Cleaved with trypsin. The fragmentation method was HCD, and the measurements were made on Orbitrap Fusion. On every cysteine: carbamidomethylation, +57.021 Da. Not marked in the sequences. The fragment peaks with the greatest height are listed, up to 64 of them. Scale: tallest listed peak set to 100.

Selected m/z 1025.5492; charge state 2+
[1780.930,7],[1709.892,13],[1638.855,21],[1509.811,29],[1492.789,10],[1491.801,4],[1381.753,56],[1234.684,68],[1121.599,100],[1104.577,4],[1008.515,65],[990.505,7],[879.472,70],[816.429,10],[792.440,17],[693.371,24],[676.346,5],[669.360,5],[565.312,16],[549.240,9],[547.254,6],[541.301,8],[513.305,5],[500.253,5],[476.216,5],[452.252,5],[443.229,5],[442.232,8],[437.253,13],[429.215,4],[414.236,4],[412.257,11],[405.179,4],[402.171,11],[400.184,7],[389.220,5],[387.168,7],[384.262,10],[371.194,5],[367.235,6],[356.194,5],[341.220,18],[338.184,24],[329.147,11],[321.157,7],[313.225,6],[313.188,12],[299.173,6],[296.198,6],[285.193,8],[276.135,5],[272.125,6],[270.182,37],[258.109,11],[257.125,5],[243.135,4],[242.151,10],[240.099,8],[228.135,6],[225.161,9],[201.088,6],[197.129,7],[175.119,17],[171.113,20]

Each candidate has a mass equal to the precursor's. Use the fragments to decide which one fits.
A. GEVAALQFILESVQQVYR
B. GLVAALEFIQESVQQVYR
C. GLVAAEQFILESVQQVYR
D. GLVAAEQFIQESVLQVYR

C fits best. Matched b and y ions stand at 15 for A, 15 for B, 22 for C and 18 for D.

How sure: 99%
Identified fragments: 171.113: b2 | 175.119: y1 | 201.088: internal AE | 228.135: internal VQ | 240.099: internal EQ-H2O | 242.151: internal VAA | 243.135: internal LE | 257.125: internal QQ | 258.109: internal EQ | 270.182: b3 | 272.125: internal AAE | 276.135: internal QF | 313.225: a4 | 321.157: y2-NH3 | 329.147: internal AEQ | 338.184: y2 | 341.220: b4 | 356.194: internal VQQ | 371.194: internal VAAE | 384.262: a5 | 387.168: internal EQF-H2O | 389.220: internal QFI | 400.184: internal AAEQ | 405.179: internal EQF | 412.257: b5 | 437.253: y3 | 443.229: internal SVQQ | 476.216: internal AEQF | 513.305: a6 | 541.301: b6 | 565.312: y4 | 669.360: b7 | 676.346: y5-NH3 | 693.371: y5 | 792.440: y6 | 816.429: b8 | 879.472: y7 | 990.505: y8-H2O | 1008.515: y8 | 1104.577: y9-NH3 | 1121.599: y9 | 1234.684: y10 | 1381.753: y11 | 1491.801: y12-H2O | 1492.789: y12-NH3 | 1509.811: y12 | 1638.855: y13 | 1709.892: y14 | 1780.930: y15